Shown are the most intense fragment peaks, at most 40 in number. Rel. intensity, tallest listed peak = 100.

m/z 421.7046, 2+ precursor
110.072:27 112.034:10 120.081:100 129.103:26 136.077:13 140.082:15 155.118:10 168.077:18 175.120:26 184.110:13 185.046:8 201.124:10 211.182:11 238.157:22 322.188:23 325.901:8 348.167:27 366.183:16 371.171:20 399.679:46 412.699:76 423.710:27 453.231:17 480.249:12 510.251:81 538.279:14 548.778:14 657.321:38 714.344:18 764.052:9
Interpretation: QGFGMFR
Probability correct: 99%
PTMs: none
Calculated mass: 841.3905 Da
Intensity explained: 53%
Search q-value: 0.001
Protein: CRISPR-associated protein, Cas6 family (SAMN02745219_01706, A0A1M6GEK9)
Protein positions: 276-282
Observed mass: 841.395 Da
Cleavage: one end was not made by the enzyme
Residues whose order the peaks leave open: none
Peak labels: {"120.081": "F immonium", "510.251": "y4", "412.699": "p-H2O++", "657.321": "y5", "175.120": "y1", "322.188": "y2", "714.344": "y6", "168.077": "b2-H2O", "453.231": "y3"}

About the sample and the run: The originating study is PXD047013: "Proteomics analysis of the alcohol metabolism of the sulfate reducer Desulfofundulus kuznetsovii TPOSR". The origin of the sample is Desulfofundulus sp. TPOSR. Protease: trypsin. MS2 spectra: HCD, acquired on Orbitrap Exploris 480.